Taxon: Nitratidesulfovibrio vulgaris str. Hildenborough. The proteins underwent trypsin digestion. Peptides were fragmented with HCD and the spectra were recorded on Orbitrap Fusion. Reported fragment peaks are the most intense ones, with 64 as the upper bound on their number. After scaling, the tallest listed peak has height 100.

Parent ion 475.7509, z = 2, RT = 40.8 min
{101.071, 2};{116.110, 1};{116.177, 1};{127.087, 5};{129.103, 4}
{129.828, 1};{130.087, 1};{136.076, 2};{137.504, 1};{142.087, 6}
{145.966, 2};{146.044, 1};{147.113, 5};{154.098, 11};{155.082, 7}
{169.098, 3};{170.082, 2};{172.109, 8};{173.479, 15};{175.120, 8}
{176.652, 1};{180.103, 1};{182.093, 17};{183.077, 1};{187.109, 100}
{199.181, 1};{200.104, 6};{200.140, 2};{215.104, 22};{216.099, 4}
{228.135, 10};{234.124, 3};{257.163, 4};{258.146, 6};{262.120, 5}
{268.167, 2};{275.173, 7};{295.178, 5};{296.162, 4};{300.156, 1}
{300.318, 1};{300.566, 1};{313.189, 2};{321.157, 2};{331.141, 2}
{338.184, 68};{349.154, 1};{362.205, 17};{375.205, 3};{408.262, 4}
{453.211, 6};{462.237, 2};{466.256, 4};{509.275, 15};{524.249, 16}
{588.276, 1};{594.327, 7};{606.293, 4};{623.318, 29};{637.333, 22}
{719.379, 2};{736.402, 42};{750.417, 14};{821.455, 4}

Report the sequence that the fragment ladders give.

Precursor (2+) at m/z 475.7509: neutral mass 949.487 Da.

y series, reading in from the C-terminus, initial value water plus a proton (19.018):
y1 147.113: +128.095 = K
y2 275.173: +128.060 = Q
y3 362.205: +87.032 = S
y4 509.275: +147.070 = F
y5 623.318: +114.043 = N
y6 736.402: +113.084 = L/I
Subtract the last y ion from the whole peptide (MH+): 214.09 = perhaps D + V (order unknown)

Combined: [gap 214.09]LNFSQK. These steps give only the mass of each gap. L = Leu or Ile.

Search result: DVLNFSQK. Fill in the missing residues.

214.09 = DV (calculated 214.095)
Its calculated mass is 949.487 Da, and the precursor gives 949.487.

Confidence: 99%
Peak assignments:
101.071  Q immonium
129.103  y1-H2O
130.087  y1-NH3
147.113  y1
187.109  a2
200.140  internal LN-CO
215.104  b2
216.099  internal SQ
228.135  internal LN
234.124  internal NF-CO
257.163  y2-H2O
258.146  y2-NH3
262.120  internal NF
275.173  y2
331.141  internal NFS-H2O
349.154  internal NFS
362.205  y3
375.205  internal LNF
462.237  internal LNFS
509.275  y4
606.293  y5-NH3
623.318  y5
719.379  y6-NH3
736.402  y6